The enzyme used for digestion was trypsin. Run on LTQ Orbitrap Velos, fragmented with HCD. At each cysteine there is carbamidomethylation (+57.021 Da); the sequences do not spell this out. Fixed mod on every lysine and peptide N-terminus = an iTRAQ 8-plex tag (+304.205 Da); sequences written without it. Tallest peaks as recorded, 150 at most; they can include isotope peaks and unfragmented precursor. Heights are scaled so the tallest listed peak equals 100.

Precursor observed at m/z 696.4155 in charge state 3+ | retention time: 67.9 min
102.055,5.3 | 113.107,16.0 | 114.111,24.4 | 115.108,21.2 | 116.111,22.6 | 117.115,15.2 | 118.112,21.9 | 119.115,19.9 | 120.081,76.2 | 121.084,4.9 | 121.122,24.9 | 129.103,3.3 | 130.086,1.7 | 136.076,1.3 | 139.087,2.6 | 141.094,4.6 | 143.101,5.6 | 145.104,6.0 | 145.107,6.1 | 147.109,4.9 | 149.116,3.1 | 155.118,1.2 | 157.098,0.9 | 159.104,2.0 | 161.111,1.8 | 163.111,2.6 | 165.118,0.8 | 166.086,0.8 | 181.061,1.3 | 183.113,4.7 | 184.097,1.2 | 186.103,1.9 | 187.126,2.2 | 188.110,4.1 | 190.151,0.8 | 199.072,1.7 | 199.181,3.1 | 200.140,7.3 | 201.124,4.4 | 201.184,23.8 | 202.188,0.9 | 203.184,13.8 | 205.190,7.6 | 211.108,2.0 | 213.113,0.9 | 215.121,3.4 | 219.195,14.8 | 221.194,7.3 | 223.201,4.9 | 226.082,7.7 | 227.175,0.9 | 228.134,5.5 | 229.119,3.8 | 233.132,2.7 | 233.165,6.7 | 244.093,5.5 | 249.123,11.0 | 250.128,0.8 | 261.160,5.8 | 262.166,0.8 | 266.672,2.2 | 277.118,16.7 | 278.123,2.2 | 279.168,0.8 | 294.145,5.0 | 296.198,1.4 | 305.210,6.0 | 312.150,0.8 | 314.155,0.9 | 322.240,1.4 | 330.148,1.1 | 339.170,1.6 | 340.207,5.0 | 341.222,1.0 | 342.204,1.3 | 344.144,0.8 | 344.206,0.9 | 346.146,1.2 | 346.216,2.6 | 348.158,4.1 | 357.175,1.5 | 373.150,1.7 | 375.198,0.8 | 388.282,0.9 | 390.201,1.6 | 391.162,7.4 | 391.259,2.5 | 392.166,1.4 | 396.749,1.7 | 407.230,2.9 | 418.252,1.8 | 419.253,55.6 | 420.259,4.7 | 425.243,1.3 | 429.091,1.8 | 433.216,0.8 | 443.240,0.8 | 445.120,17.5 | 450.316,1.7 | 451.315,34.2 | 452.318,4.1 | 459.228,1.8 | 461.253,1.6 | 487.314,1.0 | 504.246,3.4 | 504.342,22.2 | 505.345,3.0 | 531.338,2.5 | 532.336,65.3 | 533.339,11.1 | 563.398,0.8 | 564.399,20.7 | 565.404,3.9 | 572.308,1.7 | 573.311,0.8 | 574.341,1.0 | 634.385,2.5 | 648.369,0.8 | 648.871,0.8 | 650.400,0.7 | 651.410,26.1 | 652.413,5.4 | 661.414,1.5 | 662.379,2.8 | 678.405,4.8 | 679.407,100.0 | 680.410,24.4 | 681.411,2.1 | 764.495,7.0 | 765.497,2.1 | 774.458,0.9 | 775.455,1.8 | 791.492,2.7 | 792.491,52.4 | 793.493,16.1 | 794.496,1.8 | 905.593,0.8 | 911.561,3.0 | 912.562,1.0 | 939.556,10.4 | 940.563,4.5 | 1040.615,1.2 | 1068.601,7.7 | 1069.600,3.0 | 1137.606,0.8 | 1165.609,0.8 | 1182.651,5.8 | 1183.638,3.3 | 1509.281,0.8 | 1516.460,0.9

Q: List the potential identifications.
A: NLFIFENLIDLK (0.99)

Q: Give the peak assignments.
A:
679.407  b3
532.336  b2
419.253  b1
792.491  b4
451.315  y1
651.410  a3
121.122  reporter
680.410  b3 isotope
114.111  reporter
116.111  reporter
504.342  a2
118.112  reporter
115.108  reporter
564.399  y2
119.115  reporter
277.118  int. FE
793.493  b4 isotope
113.107  reporter
117.115  reporter
533.339  b2 isotope
249.123  int. FE-CO
939.556  b5
226.082  int. EN-H2O
1068.601  b6
391.162  int. FEN
200.140  int. NL-CO
764.495  a4
233.165  int. LF-CO
305.210  tag ion
261.160  int. LF
1182.651  b7
244.093  int. EN
228.134  int. NL
652.413  a3 isotope
102.055  imm(E)
420.259  b1 isotope
940.563  b5 isotope
201.124  int. ID-CO
452.318  y1 isotope
565.404  y2 isotope
229.119  int. ID
504.246  int. IFEN
1183.638  b7 isotope
199.181  int. LI-CO
505.345  a2 isotope
1069.600  b6 isotope
911.561  a5
662.379  b3-NH3
391.259  a1
278.123  int. FE isotope
681.411  b3 2nd isotope
765.497  a4 isotope
775.455  b4-NH3
794.496  b4 2nd isotope
373.150  int. FEN-H2O
339.170  int. ENL-H2O
390.201  int. IFE
661.414  y3-H2O
357.175  int. ENL
392.166  int. FEN isotope
342.204  int. LID
1040.615  a6
341.222  int. NLI
912.562  a5 isotope
227.175  int. LI
1165.609  b7-NH3
648.369  y8++
648.871  y8++ isotope
250.128  int. FE-CO isotope
905.593  y5
262.166  int. LF isotope

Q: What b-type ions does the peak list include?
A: b1, b2, b3, b4, b5, b6 and b7.

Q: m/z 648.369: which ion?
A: Ion: y8++. m/z: 648.369. Corresponds to the last 8 residues (FENLIDLK), charge 2+.